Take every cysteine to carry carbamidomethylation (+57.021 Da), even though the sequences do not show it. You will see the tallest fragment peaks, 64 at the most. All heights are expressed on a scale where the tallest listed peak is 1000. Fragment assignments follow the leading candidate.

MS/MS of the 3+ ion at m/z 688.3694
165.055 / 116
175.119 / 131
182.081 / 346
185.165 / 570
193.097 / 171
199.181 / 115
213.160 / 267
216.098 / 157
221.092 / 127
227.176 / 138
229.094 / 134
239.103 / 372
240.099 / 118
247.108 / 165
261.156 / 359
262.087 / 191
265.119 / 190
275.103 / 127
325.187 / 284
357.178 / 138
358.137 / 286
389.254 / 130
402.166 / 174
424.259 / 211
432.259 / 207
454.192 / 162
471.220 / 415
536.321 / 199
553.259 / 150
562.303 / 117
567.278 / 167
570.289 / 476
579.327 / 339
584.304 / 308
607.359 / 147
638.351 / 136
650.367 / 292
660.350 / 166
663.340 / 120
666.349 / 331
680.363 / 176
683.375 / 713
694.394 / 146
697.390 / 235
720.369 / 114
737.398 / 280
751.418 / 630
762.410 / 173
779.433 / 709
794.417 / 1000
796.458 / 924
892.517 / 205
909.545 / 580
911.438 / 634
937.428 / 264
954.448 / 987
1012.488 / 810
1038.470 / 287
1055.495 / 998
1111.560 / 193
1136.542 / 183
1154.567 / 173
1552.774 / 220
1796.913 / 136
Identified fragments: 261.156 (y(2) +NK), 432.259 (y(3) +K[+43.0058]), 579.327 (y(4) +F), 650.367 (y(5) +A), 737.398 (y(6) +S), 794.417 (y(7) +G), 954.448 (y(8) +C), 1055.495 (y(9) +T), 1154.567 (y(10) +V), 213.160 (b(2) +VL), 570.289 (b(5) +NNE), 683.375 (b(6) +I), 796.458 (b(7) +I), 909.545 (b(8) +L), 562.303 (y(4)-NH3), 720.369 (y(6)-NH3), 937.428 (y(8)-NH3), 1038.470 (y(9)-NH3), 553.259 (b(5)-NH3), 666.349 (b(6)-NH3), 779.433 (b(7)-NH3), 892.517 (b(8)-NH3), 185.165 (a(2)), 199.181 (int(II-CO)), 216.098 (int(GSA)), 227.176 (int(II)), 229.094 (int(NN)), 262.087 (int(TC)), 357.178 (int(NEI)), 358.137 (int(NNE)), 471.220 (int(LNNE))
Candidates:
1. VLNNEIILVTCGSAFK[+43.0058]NK | probable
Formula: C90H151N25O28S; Calculated mass: 2062.0881 Da; Explained intensity: 61%; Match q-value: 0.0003; Neutral mass: 2062.086 Da; Residues the ladder does not order: V1-L2, N3-E5, N17-K18

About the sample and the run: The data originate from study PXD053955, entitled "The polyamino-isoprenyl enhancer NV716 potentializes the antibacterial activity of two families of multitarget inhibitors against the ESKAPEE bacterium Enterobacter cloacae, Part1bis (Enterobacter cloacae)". Sample species: Enterobacter cloacae. The sample: strain: ATCC 23355; material: cell lysate; extract: streptavidin enrichment of click-labelled proteins. Cleavage enzyme: trypsin. The mass spectrometer was Q Exactive Plus. Where isotope peaks gave a fragment's charge, it was converted to its singly charged m/z.